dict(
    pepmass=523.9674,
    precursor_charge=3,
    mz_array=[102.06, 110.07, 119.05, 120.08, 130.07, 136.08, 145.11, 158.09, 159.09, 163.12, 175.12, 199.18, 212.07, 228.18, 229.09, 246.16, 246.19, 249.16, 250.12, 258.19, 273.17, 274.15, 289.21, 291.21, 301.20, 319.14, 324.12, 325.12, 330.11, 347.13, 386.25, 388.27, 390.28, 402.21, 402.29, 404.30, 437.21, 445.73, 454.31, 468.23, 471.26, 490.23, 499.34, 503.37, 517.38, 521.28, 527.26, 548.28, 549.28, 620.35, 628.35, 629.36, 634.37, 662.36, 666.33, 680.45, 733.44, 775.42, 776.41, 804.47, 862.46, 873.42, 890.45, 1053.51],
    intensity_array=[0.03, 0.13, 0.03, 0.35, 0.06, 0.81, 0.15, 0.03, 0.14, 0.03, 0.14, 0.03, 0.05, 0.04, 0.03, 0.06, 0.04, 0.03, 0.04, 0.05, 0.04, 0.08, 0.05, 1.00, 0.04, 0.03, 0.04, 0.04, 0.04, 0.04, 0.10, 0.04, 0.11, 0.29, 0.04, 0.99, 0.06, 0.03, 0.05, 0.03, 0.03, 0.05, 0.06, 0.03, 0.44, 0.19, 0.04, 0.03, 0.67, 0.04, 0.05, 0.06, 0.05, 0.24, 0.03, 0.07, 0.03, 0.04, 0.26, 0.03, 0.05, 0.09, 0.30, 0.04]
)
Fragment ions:
- 291.21: y1
- 404.30: y2
- 136.08: imm. Y
- 549.28: b3
- 517.38: y3
- 120.08: imm. F
- 890.45: b6
- 402.21: b2
- 776.41: b5
- 662.36: b4
- 521.28: a3
- 145.11: cleaved tag
- 873.42: b6-NH3
- 274.15: b1
- 680.45: y4
- 246.16: a1
- 634.37: a4
- 862.46: a6
- 1053.51: b7
- 229.09: int NN
- 102.06: imm. E
Peptide: (+144.10)-EQFLNNYLLK(+144.10)
Confidence: firm
Runners-up: none found
PTMs: an iTRAQ 4-plex tag on the N-terminus and an iTRAQ 4-plex tag on K10 | Error: -0.2 ppm | Bonds covered: 9 of 9 | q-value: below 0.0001 | Source protein: Cilia- and flagella-associated protein 43 (Cfap43, E9Q7R9) | Position in protein: 1259-1268 | Taxon: Mus musculus | Neutral mass: 1568.880 Da

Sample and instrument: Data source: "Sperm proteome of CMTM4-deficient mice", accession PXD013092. Source organism: Mus musculus. The sample: material: sperm; itraq mix: Cmtm4 knockout and wild type. Enzyme used for proteolysis: trypsin. The instrument in this experiment was Q Exactive.